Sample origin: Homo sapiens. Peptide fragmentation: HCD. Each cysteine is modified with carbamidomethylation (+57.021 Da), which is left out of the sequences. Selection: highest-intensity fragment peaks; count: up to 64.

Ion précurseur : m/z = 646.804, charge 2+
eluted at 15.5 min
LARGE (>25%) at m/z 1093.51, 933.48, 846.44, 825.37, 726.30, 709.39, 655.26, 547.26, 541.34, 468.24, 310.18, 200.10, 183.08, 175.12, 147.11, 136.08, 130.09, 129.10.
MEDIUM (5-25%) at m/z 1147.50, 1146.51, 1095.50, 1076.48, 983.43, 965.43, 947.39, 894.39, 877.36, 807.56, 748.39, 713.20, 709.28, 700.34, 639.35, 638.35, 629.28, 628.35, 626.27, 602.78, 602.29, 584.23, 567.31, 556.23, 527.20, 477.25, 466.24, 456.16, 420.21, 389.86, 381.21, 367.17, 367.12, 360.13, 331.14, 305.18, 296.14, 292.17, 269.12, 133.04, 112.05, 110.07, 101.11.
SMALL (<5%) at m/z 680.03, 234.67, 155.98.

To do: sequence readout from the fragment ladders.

Precursor m/z 646.804, charge 2+, neutral mass 1291.593 Da.

y series read C-terminus first; origin at water plus a proton (19.018):
y1 147.11: +128.09 = K
y2 310.18: +163.07 = Y
y3 381.21: +71.03 = A
y4 468.24: +87.03 = S
y5 567.31: +99.07 = V
y6 638.35: +71.04 = A
y7 709.39: +71.04 = A
y8 846.44: +137.05 = H
y9 933.48: +87.04 = S
y10 1093.51: +160.03 = C(+57.02)
From the last y ion to the whole peptide (MH+): 199.09 = a gap that could be A + Q

Take a proton (1.007) as the start and read the b series from the N-terminus:
b2 200.10: +199.09 = a gap that could be A + Q
b3 360.13: +160.03 = C(+57.02)
b5 584.23: +224.10 = a gap that could be H + S
b6 655.26: +71.03 = A
b7 726.30: +71.04 = A
b8 825.37: +99.07 = V
b10 983.43: +158.06 = a gap that could be A + S, or G + T
The whole peptide (MH+ - H2O) lies 291.16 above the last b ion, matching a gap that could be K + Y

Combined: [199.09]CSHAAVSAYK. These steps give only the mass of each gap.

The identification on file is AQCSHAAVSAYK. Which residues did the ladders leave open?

The gap of 199.09 is AQ, calculated 199.096.
The whole peptide comes to 1291.598 Da, against 1291.593 measured.

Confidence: secure, 99%
Peak identities:
mz,ion
147.11,y1
310.18,y2
381.21,y3
468.24,y4
567.31,y5
638.35,y6
709.39,y7
846.44,y8
933.48,y9
1093.51,y10
547.26,y10++
200.10,b2
360.13,b3
584.23,b5
655.26,b6
726.30,b7
825.37,b8
983.43,b10
1146.51,b11
129.10,y1-H2O
130.09,y1-NH3
292.17,y2-H2O
1076.48,y10-NH3
602.29,y11-H2O++
602.78,y11-NH3++
183.08,b2-NH3
709.28,b7-NH3
894.39,b9-H2O
965.43,b10-H2O
556.23,a5
296.14,int. SHA
367.17,int. SHAA
456.16,int. CSHA
101.11,imm. K
110.07,imm. H
133.04,imm. C(cam)
136.08,imm. Y